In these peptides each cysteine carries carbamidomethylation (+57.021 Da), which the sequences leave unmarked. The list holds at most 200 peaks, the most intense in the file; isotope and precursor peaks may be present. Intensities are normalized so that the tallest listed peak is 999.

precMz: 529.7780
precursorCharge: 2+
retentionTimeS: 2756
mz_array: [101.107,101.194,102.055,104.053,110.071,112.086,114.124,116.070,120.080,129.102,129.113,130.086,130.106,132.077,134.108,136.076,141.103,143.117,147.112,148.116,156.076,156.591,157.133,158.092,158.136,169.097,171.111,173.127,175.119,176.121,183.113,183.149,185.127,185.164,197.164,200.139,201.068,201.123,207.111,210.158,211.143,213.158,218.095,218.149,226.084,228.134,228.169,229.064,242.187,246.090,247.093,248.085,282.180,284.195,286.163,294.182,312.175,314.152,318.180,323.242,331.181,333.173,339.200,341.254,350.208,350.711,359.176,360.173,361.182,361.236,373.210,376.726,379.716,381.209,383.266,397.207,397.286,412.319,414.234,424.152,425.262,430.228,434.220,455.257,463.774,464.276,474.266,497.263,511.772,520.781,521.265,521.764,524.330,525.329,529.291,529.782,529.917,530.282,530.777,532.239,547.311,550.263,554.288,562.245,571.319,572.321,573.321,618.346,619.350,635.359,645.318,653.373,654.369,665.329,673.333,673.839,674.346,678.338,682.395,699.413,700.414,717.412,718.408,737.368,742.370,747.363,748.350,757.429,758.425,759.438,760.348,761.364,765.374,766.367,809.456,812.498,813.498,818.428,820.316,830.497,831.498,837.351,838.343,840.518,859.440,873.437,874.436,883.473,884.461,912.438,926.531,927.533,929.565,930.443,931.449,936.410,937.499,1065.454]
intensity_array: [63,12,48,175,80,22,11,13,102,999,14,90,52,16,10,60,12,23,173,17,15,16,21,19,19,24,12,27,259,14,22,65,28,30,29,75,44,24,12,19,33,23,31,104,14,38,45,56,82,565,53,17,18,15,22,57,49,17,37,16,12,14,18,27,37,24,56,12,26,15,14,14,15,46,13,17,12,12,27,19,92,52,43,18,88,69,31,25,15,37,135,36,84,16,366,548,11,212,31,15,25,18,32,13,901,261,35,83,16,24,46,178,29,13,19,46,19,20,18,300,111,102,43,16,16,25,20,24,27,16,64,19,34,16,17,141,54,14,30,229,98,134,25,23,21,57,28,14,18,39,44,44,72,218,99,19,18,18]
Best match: KGLDTYSFK
Reliability: 99%
PTMs: none
Elemental formula: C49H75N11O15
Theoretical neutral mass: 1057.5444 Da
Precursor error: -2.8 ppm
Bond coverage: 7 of 8
Precursor neutral mass: 1057.541 Da
Order taken from the database: T5-Y6
What each peak is: 129.10 -> y1-H2O; 930.44 -> y8; 147.11 -> y1; 521.27 -> precursor-NH3++; 120.08 -> imm F; 931.45 -> y8 isotope; 130.09 -> y1-NH3; 760.35 -> y6; 101.11 -> a1; 136.08 -> imm Y; 294.18 -> y2; 873.44 -> y7; 130.11 -> y1-H2O isotope; 381.21 -> y3; 645.32 -> y5; 912.44 -> b8; 520.78 -> precursor-H2O++; 521.76 -> precursor-NH3++ isotope; 765.37 -> b7; 874.44 -> y7 isotope; 414.23 -> b4; 747.36 -> b7-H2O; 497.26 -> b5-H2O; 169.10 -> b2-NH3; 678.34 -> b6; 748.35 -> b7-NH3; 282.18 -> b3-NH3; 148.12 -> y1 isotope; 397.21 -> b4-NH3
Apparently also in the isolation window: KVIVAITDAK (2+), giving 218.15 -> y2; 228.17 -> b2; 333.17 -> y3; 341.25 -> b3; 434.22 -> y4; 618.35 -> y6; 717.41 -> y7; 830.50 -> y8; 840.52 -> b8; 929.57 -> y9

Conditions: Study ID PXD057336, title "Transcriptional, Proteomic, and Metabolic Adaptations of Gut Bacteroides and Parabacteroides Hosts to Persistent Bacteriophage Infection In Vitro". Proteins were digested with trypsin. Instrument: Orbitrap Exploris 480 (fragmentation by HCD).